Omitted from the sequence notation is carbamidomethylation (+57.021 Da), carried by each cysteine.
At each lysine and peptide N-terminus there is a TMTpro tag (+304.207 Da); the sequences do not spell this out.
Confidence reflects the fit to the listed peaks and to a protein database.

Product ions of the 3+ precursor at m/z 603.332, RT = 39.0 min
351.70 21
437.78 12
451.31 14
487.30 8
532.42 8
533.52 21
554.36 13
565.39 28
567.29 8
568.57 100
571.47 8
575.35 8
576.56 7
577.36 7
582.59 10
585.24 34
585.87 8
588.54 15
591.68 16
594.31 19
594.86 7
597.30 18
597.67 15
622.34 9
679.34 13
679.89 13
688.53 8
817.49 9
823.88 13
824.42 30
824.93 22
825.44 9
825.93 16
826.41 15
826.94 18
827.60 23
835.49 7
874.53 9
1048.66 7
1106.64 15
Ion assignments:
565.39	y2
351.70	y3++
1106.64	b9
597.67	precursor-H2O+++
451.31	y1
679.34	b11++
437.78	y5++
874.53	y5
622.34	b10++
817.49	y4
487.30	y6++ or b8-H2O++
835.49	b6
Proposed sequence: TSSGPTVGDHNK, very strong, 99%
Formula: C64[13C]14H128N18[15N]4O26
Explained intensity: 25%
Cleavages seen: 6 of 11
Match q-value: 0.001
Peptide ends: one end was not made by the enzyme

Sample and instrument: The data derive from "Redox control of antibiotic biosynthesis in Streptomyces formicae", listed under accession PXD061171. organism=Streptomyces formicae. Sample details: material: whole-cell biomass; medium: SFM agar; time: 5 days growth. Protease used: trypsin. Instrument and fragmentation method: Orbitrap Eclipse, CID. Fragments were measured at unit resolution, so match them within 0.5 m/z.